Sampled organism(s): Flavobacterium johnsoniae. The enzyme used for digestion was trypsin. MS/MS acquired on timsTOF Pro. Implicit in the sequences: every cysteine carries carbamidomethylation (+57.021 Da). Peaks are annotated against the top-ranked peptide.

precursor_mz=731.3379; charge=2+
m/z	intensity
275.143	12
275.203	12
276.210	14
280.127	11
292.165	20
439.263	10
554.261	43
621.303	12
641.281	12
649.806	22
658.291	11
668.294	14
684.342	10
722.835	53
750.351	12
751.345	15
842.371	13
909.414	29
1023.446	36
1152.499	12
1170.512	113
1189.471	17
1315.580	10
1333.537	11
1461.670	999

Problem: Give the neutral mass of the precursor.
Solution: Mass (neutral) 1460.661 Da, computed as (m/z − 1.00728) × 2.

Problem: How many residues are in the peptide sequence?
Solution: It has 12 residues.

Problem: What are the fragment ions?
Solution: y(2) 275.20 | y(5) 621.30 | y(6) 750.35 | y(9) 1023.45 | y(10) 1170.51 | y(11)²⁺ 649.81 | b(2) 292.17 | b(4) 554.26 | b(5) 641.28 | b(11) 1315.58 | b(11)²⁺ 658.29 | y(10)-H2O 1152.50 | b(2)-NH3 275.14 | prec-NH3²⁺ 722.84 | prec 1461.67

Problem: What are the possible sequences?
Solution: YKFDSAECADKK (prob. 99%)

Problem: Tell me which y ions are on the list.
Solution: y2, y5, y6, y9, y10 and y11.

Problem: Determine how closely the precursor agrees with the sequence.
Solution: theoretical_mz=731.3376; error=+0.5 ppm.